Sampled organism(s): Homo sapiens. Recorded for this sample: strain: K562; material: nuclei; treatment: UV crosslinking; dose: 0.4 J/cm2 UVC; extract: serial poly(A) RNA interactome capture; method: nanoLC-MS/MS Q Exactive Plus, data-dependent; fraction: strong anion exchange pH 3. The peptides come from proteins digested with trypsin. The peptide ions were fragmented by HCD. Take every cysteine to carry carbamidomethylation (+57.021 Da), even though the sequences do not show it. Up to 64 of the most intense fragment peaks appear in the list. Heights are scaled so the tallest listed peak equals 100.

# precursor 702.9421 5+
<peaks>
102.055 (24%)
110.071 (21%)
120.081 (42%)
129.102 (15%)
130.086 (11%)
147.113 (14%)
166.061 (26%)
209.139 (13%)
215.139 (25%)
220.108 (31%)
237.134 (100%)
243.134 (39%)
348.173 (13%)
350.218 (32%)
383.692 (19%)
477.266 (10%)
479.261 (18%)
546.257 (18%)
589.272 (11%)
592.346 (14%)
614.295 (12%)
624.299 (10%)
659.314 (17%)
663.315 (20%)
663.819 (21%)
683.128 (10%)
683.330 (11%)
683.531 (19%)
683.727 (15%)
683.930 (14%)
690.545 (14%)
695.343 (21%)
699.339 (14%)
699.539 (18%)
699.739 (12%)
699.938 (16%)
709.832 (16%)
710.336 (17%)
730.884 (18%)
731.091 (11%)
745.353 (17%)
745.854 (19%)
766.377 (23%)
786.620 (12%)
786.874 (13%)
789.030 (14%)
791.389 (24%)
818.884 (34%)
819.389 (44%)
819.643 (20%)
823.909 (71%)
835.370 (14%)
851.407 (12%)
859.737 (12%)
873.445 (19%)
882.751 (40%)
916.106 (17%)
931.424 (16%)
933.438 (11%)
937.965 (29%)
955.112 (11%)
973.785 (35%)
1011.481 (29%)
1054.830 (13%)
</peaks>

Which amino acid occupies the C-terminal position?
K = lysine.

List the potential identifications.
VHIEIGPDGRVTGEADVEFATHEDAVAAM[+15.9949]SKDK, very high

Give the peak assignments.
147.113,y1
477.266,y4
624.299,y5
695.343,y6
348.173,y6^2+
766.377,y7
383.692,y7^2+
659.314,y12^2+
709.832,y13^2+
745.353,y14^2+
818.884,y15^2+
546.257,y15^3+
589.272,y16^3+
973.785,y28^3+
683.128,y32^5+
237.134,b2
350.218,b3
479.261,b4
592.346,b5
730.884,b14^2+
823.909,b16^2+
873.445,b17^2+
937.965,b18^2+
882.751,b25^3+
129.102,y1-18
130.086,y1-17
209.139,a2
699.339,prec-18^5+
699.539,prec-17^5+
215.139,int IE-28
243.134,int IE
102.055,immonium E
110.071,immonium H
120.081,immonium F
683.330,y32^5+ 13C
683.531,y32^5+ 13C2
683.727,y32^5+ 13C3
699.739,prec-17^5+ 13C
699.938,prec-17^5+ 13C2
710.336,y13^2+ 13C
745.854,y14^2+ 13C
819.389,y15^2+ 13C